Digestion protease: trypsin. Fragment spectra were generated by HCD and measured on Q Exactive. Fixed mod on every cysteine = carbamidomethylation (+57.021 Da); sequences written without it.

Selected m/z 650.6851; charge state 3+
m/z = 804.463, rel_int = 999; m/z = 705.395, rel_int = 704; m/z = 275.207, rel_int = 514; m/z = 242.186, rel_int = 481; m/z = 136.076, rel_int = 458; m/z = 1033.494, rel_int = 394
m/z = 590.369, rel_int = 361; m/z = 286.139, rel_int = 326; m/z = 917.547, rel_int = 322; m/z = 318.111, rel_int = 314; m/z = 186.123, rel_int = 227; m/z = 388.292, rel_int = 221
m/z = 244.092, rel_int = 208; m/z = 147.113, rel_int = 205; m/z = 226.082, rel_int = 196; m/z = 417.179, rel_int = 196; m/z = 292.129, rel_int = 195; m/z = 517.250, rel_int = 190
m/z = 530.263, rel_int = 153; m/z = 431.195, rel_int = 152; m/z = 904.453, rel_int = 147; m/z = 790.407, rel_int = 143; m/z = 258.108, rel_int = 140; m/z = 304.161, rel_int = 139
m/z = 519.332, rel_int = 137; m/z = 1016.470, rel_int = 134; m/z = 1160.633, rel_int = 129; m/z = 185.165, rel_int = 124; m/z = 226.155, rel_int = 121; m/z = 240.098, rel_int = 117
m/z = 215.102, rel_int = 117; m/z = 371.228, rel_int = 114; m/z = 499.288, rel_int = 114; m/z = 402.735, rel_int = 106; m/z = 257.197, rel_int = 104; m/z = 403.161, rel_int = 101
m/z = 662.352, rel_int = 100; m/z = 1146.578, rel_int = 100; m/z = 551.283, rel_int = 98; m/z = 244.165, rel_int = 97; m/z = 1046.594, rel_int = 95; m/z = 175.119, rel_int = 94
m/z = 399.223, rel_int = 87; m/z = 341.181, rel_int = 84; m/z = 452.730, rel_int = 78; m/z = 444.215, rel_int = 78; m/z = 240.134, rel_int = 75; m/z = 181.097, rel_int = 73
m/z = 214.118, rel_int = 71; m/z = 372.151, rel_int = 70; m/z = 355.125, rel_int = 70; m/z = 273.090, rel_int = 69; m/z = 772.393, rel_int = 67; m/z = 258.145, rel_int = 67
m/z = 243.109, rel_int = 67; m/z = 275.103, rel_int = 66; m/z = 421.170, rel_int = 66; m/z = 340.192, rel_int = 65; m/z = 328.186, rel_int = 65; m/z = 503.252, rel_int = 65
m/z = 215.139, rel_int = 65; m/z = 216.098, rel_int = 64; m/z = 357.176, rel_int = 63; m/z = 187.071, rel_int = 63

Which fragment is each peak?
- y1 +K, 147.11
- y2 +K, 275.21
- y3 +I, 388.29
- y4 +M, 519.33
- y5 +A, 590.37
- y6 +D, 705.40
- y7 +V, 804.46
- y7^2, 402.74
- y8 +I, 917.55
- y9 +E, 1046.59
- y10 +N, 1160.63
- b2 +LK, 242.19
- b3 +E, 371.23
- b4 +Q, 499.29
- b5 +Y, 662.35
- b6 +Q, 790.41
- b7 +N, 904.45
- b7^2, 452.73
- b8 +E, 1033.49
- b8^2, 517.25
- b9 +I, 1146.58
- y2-18, 257.20
- b6-18, 772.39
- b7-17^2, 444.22
- b8-17, 1016.47
- int DA, 187.07
- int VD, 215.10
- int NE-28, 216.10
- int NE-18, 226.08
- int EQ-18, 240.10
- int KE-18, 240.13
- int QN, 243.11
- int NE, 244.09
- int EQ, 258.11
- int KE, 258.15
- int VDA, 286.14
- int QY, 292.13
- int DAM, 318.11
- int IVD, 328.19
- int NEI, 357.18
- int QNE, 372.15
- int IVDA, 399.22
- int EQY-18, 403.16
- int VDAM, 417.18
- int EQY, 421.17
- int DAMI, 431.20
- imm. Y, 136.08

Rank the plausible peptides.
LKEQYQNEIVDAMIKK, firm

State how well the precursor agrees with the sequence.
The mass error is +2.2 ppm, as the calculated m/z is 650.6837.

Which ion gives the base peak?
m/z 804.463, ion y7, the last 7 residues (VDAMIKK), charge 1+.

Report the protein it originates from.
Large ribosomal subunit protein uL5 (rplE, C7GCZ3), residues 4 to 19.

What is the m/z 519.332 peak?
At m/z 519.332: y4, corresponding to the last 4 residues (MIKK), charge 1+.